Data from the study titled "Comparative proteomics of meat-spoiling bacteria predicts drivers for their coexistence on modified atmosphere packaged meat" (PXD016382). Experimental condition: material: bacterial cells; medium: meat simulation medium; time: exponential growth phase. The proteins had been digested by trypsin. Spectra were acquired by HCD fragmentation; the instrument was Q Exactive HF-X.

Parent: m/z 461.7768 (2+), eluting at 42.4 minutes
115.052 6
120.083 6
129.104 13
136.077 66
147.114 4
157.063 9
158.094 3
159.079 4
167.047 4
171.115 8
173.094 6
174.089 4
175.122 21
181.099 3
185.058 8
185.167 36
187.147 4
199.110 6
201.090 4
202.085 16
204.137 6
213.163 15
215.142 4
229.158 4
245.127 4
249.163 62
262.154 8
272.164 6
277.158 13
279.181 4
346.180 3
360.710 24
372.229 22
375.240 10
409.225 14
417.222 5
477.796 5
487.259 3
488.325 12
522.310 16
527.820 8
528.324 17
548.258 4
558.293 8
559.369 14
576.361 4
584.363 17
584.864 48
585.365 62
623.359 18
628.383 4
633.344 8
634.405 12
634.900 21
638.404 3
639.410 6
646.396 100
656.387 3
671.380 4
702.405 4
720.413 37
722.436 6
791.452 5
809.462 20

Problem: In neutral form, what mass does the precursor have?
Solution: 921.539 Da, where the mass equals 2 times (m/z − 1.00728).

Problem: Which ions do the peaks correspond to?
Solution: 175.122: y1; 262.154: y2; 375.240: y3; 488.325: y4; 646.396: y6; 809.462: y7; 277.158: b2; 158.094: y1-NH3; 245.127: y2-NH3; 628.383: y6-H2O; 791.452: y7-H2O; 346.180: b3-H2O; 417.222: b4-H2O; 249.163: a2; 272.164: internal SAL; 136.077: immonium Y

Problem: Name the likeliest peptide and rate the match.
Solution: LYSALISR
ID confidence: 99%
Other possibilities: -

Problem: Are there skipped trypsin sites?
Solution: Missed sites: 0.

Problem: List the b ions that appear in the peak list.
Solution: b2.